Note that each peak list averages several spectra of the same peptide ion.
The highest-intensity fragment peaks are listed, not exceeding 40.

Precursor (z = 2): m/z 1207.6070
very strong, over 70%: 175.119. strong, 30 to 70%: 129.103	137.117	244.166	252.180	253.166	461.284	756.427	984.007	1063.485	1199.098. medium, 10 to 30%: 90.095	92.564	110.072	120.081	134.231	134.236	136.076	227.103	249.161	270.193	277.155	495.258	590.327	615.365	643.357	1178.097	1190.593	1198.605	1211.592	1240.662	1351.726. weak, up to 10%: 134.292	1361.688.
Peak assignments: 175.119 y1 +R, 461.284 y4 +GTK, 590.327 y5 +E, 1063.485 y9, 1361.688 y12 +GIK, 270.193 b2 +IR, 643.357 b5 +FPE, 1351.726 b12, 252.180 b2-H2O, 253.166 b2-NH3, 615.365 a5, 1198.605 parent-H2O++, 1199.098 parent-NH3++, 227.103 internal PE, 110.072 immonium H, 120.081 immonium F
Rank 1: IRFPEHCGIGIKPC[Carbamidomethyl]SEEGTKR
Assignment confidence: probable
Modified residues: carbamidomethylation on C14
Monoisotopic mass: 2413.1995 Da
Matched intensity: 58%
Bonds covered: 7 of 20
Residues the ladder does not order: I1-R2, F3-E5, H6-I9, G10-K12, P13-E16, G18-K20

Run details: This sample is of Escherichia coli origin. Method used for fragmentation: HCD.